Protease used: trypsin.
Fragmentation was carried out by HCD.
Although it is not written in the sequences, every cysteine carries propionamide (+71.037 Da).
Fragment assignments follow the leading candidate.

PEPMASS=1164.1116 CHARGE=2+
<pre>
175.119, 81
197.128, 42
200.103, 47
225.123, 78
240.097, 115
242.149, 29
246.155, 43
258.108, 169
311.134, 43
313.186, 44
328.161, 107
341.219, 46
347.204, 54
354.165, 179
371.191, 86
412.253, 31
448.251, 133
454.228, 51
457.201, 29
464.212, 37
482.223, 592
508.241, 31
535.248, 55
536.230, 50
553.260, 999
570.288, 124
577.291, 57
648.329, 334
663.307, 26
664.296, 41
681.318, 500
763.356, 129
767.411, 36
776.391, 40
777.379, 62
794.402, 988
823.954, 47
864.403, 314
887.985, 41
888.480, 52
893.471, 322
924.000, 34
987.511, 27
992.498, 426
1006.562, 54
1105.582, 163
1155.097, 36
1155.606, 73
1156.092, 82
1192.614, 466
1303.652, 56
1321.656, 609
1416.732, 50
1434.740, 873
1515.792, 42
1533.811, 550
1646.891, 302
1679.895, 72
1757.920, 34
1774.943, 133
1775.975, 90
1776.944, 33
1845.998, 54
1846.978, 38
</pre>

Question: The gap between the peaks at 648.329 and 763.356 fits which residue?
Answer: Spacing 115.027 -> aspartate (D), residue mass 115.027.

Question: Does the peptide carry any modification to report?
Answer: Yes. Reportable: cyclisation to pyroglutamate on the N-terminus.

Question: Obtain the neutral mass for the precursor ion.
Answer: Multiplying (m/z − 1.00728) by 2 gives a neutral mass of 2326.209 Da.

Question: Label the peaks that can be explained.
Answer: [(553.260, "b5"), (794.402, "b7"), (1434.740, "y13"), (1321.656, "y12"), (482.223, "b4"), (1533.811, "y14"), (681.318, "b6"), (1192.614, "y11"), (992.498, "y9"), (648.329, "y6"), (893.471, "b8"), (864.403, "y8"), (1646.891, "y15"), (354.165, "b3"), (258.108, "int. EQ"), (1105.582, "y10"), (448.251, "y4"), (1774.943, "y16"), (763.356, "y7"), (240.097, "int. EQ-H2O"), (328.161, "int. QAQ"), (371.191, "int. LEQ"), (175.119, "y1"), (225.123, "b2"), (1155.606, "prec-H2O^2 isotope"), (1679.895, "b15"), (777.379, "b7-NH3"), (577.291, "y5"), (1303.652, "y12-H2O"), (535.248, "b5-H2O"), (347.204, "y3"), (1006.562, "b9"), (1845.998, "y17"), (888.480, "y16^2 isotope"), (454.228, "a4"), (536.230, "b5-NH3"), (1416.732, "y13-H2O"), (200.103, "int. QA"), (823.954, "y15^2"), (341.219, "int. QLV"), (313.186, "int. AQL"), (246.155, "y2"), (1515.792, "y14-H2O"), (197.128, "a2"), (664.296, "b6-NH3"), (887.985, "y16^2"), (776.391, "b7-H2O"), (464.212, "b4-H2O"), (1155.097, "prec-H2O^2"), (767.411, "y14^2"), (1757.920, "y16-NH3"), (412.253, "int. AQLV"), (457.201, "int. EQAQ"), (242.149, "int. QL"), (663.307, "b6-H2O")]

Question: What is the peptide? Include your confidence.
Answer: [Gln->pyro-Glu]-QLEQAQLVIESIKTDAETTAR
Confidence: 99%

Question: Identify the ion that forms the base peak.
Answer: m/z 553.260 is labelled b5, which refers to the first 5 residues (QLEQA), charge 1+.

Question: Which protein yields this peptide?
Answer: ATP synthase CF0 B subunit (atpF, G9FIC4, Phaeocystis antarctica), residues 81 to 101; number of other genes with the same peptide: 1.